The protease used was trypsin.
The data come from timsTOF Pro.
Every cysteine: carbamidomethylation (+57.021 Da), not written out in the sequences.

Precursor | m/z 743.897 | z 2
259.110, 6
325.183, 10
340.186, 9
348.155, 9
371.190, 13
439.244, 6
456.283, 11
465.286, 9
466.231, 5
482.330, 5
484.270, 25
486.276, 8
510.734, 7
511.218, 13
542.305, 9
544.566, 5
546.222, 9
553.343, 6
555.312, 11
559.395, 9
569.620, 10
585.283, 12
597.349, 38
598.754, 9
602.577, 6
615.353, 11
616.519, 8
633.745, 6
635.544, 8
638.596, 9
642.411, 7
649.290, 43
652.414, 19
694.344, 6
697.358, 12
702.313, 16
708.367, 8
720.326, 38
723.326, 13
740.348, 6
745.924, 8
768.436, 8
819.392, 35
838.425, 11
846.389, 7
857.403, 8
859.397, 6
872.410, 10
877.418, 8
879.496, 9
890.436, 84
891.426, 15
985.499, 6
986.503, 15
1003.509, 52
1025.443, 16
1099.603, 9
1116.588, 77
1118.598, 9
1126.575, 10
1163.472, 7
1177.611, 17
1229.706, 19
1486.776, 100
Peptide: ADAIILAVAHSDYK [confident, 99%]
Modifications: none
Measured neutral mass: 1485.779 Da
Labelled peaks:
y5 649.290
y6 720.326
y7 819.392
y8 890.436
y9 1003.509
y10 1116.588
y11 1229.706
y11 2+ 615.353
y13 2+ 708.367
b4 371.190
b5 484.270
b6 597.349
b12 1177.611
y6-H2O 702.313
y8-H2O 872.410
y9-H2O 985.499
y9-NH3 986.503
parent 1486.776